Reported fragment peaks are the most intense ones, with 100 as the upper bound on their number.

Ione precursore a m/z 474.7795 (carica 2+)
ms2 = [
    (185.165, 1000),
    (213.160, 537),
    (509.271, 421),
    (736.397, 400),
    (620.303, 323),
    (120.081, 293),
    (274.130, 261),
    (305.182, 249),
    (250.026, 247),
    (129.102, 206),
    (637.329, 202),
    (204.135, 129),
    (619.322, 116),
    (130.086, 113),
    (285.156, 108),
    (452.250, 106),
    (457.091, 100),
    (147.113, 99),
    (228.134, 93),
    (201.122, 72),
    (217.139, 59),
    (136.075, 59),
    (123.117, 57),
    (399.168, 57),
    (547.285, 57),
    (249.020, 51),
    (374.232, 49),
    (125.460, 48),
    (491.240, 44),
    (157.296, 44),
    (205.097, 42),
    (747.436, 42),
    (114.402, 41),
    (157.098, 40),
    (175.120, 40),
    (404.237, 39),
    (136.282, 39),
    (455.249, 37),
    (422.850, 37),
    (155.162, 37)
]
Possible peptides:
1. VLVQGFTGK - confident, 99%
Mods: none; Monoisotopic mass: 947.5440 Da; Matched intensity: 74%; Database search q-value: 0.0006; Protein: Succinate--CoA ligase [ADP-forming] subunit alpha (sucD, S7WFW1); Protein positions: 11-19; Precursor neutral mass: 947.544 Da; Order taken from the database: V1-L2
Interpreted peaks: 120.081 -> immonium F, 129.102 -> y1-H2O, 130.086 -> y1-NH3, 147.113 -> y1, 185.165 -> a2, 204.135 -> y2, 205.097 -> GF internal, 213.160 -> b2, 228.134 -> VQ internal, 285.156 -> VQG internal, 305.182 -> y3, 452.250 -> y4, 509.271 -> y5, 619.322 -> y6-H2O, 620.303 -> y6-NH3, 637.329 -> y6, 736.397 -> y7

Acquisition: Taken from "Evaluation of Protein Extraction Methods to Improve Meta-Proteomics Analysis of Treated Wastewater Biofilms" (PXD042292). The digest was prepared with trypsin. Spectrometer: Q Exactive HF.